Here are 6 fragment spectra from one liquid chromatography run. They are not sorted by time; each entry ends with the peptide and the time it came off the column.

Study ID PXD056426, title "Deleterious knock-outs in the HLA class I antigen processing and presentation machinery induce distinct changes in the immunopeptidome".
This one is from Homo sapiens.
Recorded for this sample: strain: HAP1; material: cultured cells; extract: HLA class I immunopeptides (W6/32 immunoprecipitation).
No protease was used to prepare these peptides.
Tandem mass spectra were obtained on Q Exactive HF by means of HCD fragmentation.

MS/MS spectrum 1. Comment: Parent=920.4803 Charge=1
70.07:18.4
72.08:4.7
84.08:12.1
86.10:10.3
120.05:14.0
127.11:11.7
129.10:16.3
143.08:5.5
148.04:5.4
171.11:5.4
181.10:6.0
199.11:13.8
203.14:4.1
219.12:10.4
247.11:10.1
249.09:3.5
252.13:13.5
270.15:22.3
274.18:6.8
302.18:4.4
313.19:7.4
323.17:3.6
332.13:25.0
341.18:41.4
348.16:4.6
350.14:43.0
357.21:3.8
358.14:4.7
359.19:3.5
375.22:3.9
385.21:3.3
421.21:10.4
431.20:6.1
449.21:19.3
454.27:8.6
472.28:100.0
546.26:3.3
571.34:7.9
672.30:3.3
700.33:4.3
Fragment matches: [(70.07, "imm(P)"), (72.08, "imm(V)"), (86.10, "imm(L/I)"), (143.08, "int AA"), (171.11, "int PT-28"), (181.10, "int PT-18"), (199.11, "int PT"), (203.14, "y2"), (219.12, "int M[Oxidation]V-28"), (247.11, "int M[Oxidation]V"), (249.09, "int TM[Oxidation]"), (252.13, "int PTA-18"), (270.15, "int PTA"), (274.18, "y3"), (341.18, "int PTAA"), (348.16, "int TM[Oxidation]V"), (350.14, "b3"), (357.21, "y4-18"), (375.22, "y4"), (385.21, "b4-64"), (421.21, "a4"), (431.20, "b4-18"), (449.21, "b4"), (454.27, "y5-18"), (472.28, "y5"), (546.26, "b5"), (571.34, "y6"), (700.33, "b7-18")]
Rank 1: TTM[Oxidation]VPTAAL
Match confidence: very strong
Also possible: none found
Elution time: 73.0 minutes

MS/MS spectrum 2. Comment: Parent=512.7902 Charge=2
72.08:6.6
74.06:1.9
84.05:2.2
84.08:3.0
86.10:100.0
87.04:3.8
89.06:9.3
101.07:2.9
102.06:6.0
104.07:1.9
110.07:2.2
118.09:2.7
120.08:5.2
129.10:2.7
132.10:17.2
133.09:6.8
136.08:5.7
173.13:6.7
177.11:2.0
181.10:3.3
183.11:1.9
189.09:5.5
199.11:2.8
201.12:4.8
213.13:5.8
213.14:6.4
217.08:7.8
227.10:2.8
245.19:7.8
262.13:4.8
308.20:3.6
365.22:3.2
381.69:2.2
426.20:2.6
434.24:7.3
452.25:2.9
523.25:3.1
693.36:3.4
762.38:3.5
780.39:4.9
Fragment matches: [(84.05, "imm(E-18)"), (86.10, "imm(L/I)"), (101.07, "a1"), (102.06, "imm(E)"), (132.10, "y1"), (173.13, "int SL-28"), (183.11, "int SL-18"), (201.12, "int SL"), (245.19, "y2"), (308.20, "int PPL"), (365.22, "int PPLG"), (426.20, "b4"), (452.25, "int PPLGS"), (523.25, "b5"), (693.36, "b7"), (762.38, "b8-18"), (780.39, "b8")]
Rank 1: QEAPPLGSLL
Match confidence: strong
Also possible: LFDFLGSLL (very weak)
The fragments do not clearly separate these candidates.
Elution time: 109.7 minutes

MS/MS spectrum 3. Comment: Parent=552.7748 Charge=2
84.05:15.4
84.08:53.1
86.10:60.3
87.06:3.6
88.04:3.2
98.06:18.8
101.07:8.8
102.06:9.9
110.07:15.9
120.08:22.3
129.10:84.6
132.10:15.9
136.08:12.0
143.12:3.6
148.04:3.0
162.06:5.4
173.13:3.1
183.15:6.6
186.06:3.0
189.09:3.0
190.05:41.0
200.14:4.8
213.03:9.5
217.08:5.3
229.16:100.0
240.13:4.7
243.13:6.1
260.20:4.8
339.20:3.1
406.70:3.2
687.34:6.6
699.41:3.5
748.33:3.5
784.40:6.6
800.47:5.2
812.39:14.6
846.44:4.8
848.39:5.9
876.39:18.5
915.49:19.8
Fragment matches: [(84.05, "imm(Q-17)"), (86.10, "imm(L/I)"), (88.04, "imm(D)"), (101.07, "imm(Q)"), (132.10, "y1"), (162.06, "a1"), (189.09, "int TS"), (190.05, "b1"), (217.08, "int DT"), (229.16, "y2"), (339.20, "y3-18"), (699.41, "y6"), (748.33, "b6"), (800.47, "y7"), (812.39, "b7-64"), (848.39, "a7"), (876.39, "b7"), (915.49, "y8")]
Rank 1: [Acetyl]-M[Oxidation]DTSRVQPI
Match confidence: very strong
Also possible: none found
Elution time: 60.6 minutes

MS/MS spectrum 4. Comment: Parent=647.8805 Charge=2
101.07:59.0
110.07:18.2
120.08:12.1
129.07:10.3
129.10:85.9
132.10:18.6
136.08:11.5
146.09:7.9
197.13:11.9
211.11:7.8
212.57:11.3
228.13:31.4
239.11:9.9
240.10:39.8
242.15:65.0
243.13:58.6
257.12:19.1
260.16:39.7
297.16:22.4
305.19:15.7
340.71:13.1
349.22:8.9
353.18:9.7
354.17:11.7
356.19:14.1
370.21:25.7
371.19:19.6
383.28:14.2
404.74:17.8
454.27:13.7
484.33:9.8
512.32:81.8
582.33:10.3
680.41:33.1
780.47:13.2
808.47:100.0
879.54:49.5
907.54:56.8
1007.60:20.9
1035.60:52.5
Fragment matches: [(101.07, "imm(Q)"), (132.10, "y1"), (228.13, "int QV"), (242.15, "y2-18"), (243.13, "y2-17"), (257.12, "int QQ"), (260.16, "y2"), (297.16, "int PAQ"), (305.19, "b5(2+)"), (340.71, "b6(2+)"), (356.19, "int QVQ"), (370.21, "y3-18"), (371.19, "y3-17"), (383.28, "b3"), (404.74, "b7(2+)"), (454.27, "b8(2+)"), (484.33, "a4"), (512.32, "b4"), (582.33, "b10(2+)"), (680.41, "b6"), (780.47, "a7"), (808.47, "b7"), (879.54, "a8"), (907.54, "b8"), (1007.60, "a9"), (1035.60, "b9")]
Rank 1: RLLEPAQVQQL
Match confidence: very strong
Also possible: none found
Elution time: 75.7 minutes

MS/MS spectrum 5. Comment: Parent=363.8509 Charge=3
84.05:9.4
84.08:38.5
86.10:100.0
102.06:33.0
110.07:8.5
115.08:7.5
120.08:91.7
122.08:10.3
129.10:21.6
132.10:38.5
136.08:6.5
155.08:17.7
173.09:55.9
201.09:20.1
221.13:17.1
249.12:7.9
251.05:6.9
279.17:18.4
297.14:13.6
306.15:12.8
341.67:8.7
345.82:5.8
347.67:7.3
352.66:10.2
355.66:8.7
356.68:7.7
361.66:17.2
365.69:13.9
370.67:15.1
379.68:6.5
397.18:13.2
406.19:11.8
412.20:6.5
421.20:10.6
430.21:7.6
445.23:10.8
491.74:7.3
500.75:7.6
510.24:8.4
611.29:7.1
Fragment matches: [(84.05, "imm(E-18)"), (86.10, "imm(L/I)"), (102.06, "imm(E)"), (110.07, "imm(H)"), (120.08, "imm(F)"), (132.10, "y1"), (173.09, "a2"), (201.09, "b2"), (221.13, "int TF-28"), (249.12, "int TF"), (279.17, "y2"), (355.66, "b6(2+)"), (397.18, "b7-18(2+)"), (406.19, "b7(2+)"), (445.23, "y7(2+)"), (500.75, "y8-18(2+)"), (510.24, "int TDRH")]
Rank 1: AETDRHTFL
Match confidence: very strong
Also possible: none found
Elution time: 44.5 minutes

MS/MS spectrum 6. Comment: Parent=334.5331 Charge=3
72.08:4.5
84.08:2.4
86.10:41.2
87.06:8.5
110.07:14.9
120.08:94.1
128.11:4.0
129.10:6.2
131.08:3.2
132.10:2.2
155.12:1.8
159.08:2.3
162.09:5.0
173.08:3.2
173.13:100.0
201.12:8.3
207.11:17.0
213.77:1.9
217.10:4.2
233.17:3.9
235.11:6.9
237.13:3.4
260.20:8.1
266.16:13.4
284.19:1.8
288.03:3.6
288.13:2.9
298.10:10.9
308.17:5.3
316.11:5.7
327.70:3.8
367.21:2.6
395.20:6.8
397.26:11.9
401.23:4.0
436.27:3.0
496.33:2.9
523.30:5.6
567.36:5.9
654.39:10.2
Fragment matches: [(72.08, "imm(V)"), (84.08, "imm(K-17)"), (86.10, "imm(L/I)"), (110.07, "imm(H)"), (120.08, "imm(F)"), (131.08, "int SA-28"), (132.10, "y1"), (159.08, "int SA"), (173.13, "a2"), (201.12, "b2"), (207.11, "int FS-28"), (217.10, "int FS-18"), (235.11, "int FS"), (237.13, "int VH"), (260.20, "y2"), (266.16, "int HK"), (284.19, "y5(2+)"), (308.17, "int AVH"), (327.70, "y6(2+)"), (395.20, "int SAVH"), (397.26, "y3"), (401.23, "y7(2+)"), (436.27, "int AVHK"), (496.33, "y4"), (567.36, "y5"), (654.39, "y6")]
Rank 1: SLFSAVHKI
Match confidence: very strong
Also possible: none found
Elution time: 66.1 minutes